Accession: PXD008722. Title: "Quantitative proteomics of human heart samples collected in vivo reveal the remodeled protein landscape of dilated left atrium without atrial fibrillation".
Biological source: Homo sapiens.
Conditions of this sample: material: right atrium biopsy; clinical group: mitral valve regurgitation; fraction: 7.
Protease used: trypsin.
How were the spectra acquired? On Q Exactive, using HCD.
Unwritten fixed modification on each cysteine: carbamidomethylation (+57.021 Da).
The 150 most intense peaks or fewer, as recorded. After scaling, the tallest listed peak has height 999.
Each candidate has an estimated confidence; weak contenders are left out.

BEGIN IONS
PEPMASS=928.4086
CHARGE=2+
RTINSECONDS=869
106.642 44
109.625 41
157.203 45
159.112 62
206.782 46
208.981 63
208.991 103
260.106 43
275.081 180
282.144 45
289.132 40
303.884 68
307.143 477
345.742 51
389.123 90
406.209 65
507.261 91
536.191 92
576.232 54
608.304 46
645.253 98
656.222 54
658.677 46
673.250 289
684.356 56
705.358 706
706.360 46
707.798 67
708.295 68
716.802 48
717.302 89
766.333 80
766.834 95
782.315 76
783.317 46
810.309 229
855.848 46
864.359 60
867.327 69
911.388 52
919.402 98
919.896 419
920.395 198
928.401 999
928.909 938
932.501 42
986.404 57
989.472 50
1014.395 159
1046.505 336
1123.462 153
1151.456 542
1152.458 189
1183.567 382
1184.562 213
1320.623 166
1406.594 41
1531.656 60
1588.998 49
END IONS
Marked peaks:
* 260.106 = int VC
* 275.081 = b2
* 289.132 = y2-H2O
* 307.143 = y2
* 389.123 = b3
* 406.209 = y3
* 507.261 = y4
* 536.191 = b4
* 576.232 = b9²⁺
* 608.304 = y5
* 645.253 = a5
* 656.222 = b5-NH3
* 673.250 = b5
* 705.358 = y6
* 706.360 = y6+i
* 716.802 = b12-H2O²⁺
* 766.333 = b13-H2O²⁺
* 766.834 = b13-H2O²⁺+i
* 782.315 = a6
* 783.317 = a6+i
* 810.309 = b6
* 867.327 = b7
* 919.402 = parent-H2O²⁺
* 919.896 = parent-NH3²⁺
* 920.395 = parent-NH3²⁺+i
* 928.401 = parent²⁺
* 928.909 = parent²⁺+i
* 986.404 = a8
* 1014.395 = b8
* 1046.505 = y9
* 1123.462 = a9
* 1151.456 = b9
* 1152.458 = b9+i
* 1183.567 = y10
* 1184.562 = y10+i
* 1320.623 = y11
* 1531.656 = b13-H2O
First choice: NCNFHHGFHPTTVCK (prob. 99%)
Modifications: only the fixed ones
Precursor error: -0.9 ppm
Matched intensity: 87%
Neutral mass: 1854.803 Da
Residues the ladder does not order: N1-C2, C14-K15